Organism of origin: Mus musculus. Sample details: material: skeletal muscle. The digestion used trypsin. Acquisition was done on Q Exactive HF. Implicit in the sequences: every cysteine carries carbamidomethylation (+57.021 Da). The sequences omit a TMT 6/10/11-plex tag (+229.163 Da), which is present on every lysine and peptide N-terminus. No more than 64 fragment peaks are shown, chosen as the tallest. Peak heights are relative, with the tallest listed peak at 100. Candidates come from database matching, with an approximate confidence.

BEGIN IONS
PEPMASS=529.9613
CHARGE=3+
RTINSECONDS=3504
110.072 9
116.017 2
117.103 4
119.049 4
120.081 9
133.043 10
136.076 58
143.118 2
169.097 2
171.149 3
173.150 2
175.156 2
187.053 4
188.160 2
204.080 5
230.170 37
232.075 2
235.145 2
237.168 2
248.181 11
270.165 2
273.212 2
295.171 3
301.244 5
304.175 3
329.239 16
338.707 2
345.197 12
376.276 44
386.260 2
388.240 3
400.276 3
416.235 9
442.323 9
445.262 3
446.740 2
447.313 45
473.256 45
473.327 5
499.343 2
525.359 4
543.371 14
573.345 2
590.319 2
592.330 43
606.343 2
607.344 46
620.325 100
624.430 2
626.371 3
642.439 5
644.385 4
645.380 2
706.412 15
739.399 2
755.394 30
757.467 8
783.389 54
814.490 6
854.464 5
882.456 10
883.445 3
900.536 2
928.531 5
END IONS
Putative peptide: DAGFYVVCAK
Certainty: confident
Intensity explained: 78%
Bonds covered: 9 of 9
Source protein: Titin (Ttn, A2ASS6)
Protein positions: 32884-32893
Species: Mus musculus
Precursor neutral mass: 1586.862 Da
Annotated peaks: 120.081 imm(F), 133.043 imm(C(cam)), 136.076 imm(Y), 204.080 internal CA-CO, 230.170 intact tag, 232.075 internal CA, 304.175 y3(2+), 345.197 b1, 376.276 y1, 388.240 a2, 416.235 b2, 445.262 a3, 447.313 y2, 473.256 b3, 590.319 y3-NH3, 592.330 a4, 607.344 y3, 620.325 b4, 706.412 y4, 755.394 a5, 783.389 b5, 854.464 a6, 882.456 b6